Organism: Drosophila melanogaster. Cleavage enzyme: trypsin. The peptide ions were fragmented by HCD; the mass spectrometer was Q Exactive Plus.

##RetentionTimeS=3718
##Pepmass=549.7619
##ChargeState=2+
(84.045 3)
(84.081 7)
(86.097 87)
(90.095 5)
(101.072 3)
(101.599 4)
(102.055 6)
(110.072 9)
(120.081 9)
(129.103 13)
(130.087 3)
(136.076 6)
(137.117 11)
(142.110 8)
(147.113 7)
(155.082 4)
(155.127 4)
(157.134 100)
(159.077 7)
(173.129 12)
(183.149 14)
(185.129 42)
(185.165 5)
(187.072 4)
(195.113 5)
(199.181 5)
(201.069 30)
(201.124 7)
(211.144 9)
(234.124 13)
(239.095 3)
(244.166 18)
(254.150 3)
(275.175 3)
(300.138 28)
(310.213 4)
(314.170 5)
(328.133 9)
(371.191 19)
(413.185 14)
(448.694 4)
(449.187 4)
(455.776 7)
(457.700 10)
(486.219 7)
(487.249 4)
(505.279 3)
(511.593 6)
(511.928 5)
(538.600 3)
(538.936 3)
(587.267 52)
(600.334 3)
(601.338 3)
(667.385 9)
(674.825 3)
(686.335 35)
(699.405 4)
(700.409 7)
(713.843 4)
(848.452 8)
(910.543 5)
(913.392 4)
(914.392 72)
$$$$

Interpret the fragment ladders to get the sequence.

The precursor's neutral mass is 1097.509 Da, given m/z 549.7619 and charge 2+.

y series, C-terminal end first, starting from the mass of water plus a proton (19.018):
y ion 314.170: +295.152 = a gap, left open
y ion 371.191: +57.021 = G
y ion 486.219: +115.028 = D
y ion 587.267: +101.048 = T
y ion 686.335: +99.068 = V
From the final y ion to the whole peptide (MH+): 412.18 = a gap, left open

The b-ion series, read from the N-terminus, with a start of 1.007 (one proton):
b2 185.129: +184.122 = possibly A + L/I (order not shown)
b3 413.185: +228.056 = C(+125.05)
b ion 914.392: +501.207 = a gap, left open
Mass difference, last b ion to MH+ minus H2O: 166.11 = R(+10.01)

Joining the ladders at b 914.392 and y 314.170: 129.04 = E

These steps get as far as <gap 184.122>C(nem)VTDGER(+10), leaving the gaps open.

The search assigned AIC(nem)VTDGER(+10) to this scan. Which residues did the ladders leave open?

AI weighs 184.121, for the gap of 184.122.
Calculated mass 1097.505 Da; observed 1097.509 Da.

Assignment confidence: confident, 99%
Fragment matches: 314.170 [y(2)], 371.191 [y(3)], 486.219 [y(4)], 587.267 [y(5)], 686.335 [y(6)], 457.700 [y(7)++], 185.129 [b(2)], 413.185 [b(3)], 914.392 [b(8)], 448.694 [y(7)-H2O++], 449.187 [y(7)-NH3++], 157.134 [a(2)], 159.077 [internal GE-CO], 173.129 [internal VT-CO], 187.072 [internal GE], 201.124 [internal VT], 300.138 [internal C(nem)V-CO], 328.133 [internal C(nem)V], 84.045 [E-H2O immonium], 86.097 [L/I immonium], 102.055 [E immonium]